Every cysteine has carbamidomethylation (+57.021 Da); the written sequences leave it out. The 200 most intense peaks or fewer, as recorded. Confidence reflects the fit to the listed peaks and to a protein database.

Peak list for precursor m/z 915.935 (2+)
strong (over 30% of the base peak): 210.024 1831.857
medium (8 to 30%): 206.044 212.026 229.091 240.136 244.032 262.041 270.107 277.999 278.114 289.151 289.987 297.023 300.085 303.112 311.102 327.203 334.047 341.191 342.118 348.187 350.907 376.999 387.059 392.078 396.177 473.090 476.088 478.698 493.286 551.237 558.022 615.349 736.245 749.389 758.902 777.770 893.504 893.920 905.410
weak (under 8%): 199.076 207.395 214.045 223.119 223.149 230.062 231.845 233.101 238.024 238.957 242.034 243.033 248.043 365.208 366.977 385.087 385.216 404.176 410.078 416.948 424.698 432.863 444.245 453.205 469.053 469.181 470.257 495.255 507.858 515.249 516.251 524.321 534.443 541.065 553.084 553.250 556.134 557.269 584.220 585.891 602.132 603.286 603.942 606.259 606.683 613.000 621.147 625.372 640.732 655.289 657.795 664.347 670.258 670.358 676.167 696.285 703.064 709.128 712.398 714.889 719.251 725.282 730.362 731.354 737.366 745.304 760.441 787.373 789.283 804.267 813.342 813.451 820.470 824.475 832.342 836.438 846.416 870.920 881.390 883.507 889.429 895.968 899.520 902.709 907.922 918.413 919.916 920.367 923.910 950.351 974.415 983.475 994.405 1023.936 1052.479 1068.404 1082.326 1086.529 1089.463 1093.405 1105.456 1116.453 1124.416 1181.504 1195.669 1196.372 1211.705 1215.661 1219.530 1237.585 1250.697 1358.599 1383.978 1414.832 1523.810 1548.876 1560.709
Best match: AGVLNGTLEYGTCFGGSK (prob. 60%) / other (prob. 40%)
Observed mass: 1829.855 Da
Fragment assignments:
y(4)+ 348.187
y(5)+ 495.255
y(6)+ 655.289
y(8)+ 813.342
y(10)+ 1105.456
y(13)-H2O+ 1358.599

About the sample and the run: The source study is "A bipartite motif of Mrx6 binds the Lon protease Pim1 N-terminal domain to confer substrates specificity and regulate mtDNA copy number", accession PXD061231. Source species: Saccharomyces cerevisiae. Sample conditions: material: mitochondria. The peptides come from proteins digested with trypsin. For these measurements the instrument was impact II. The software merged each recognised isotope cluster into one peak at charge 1.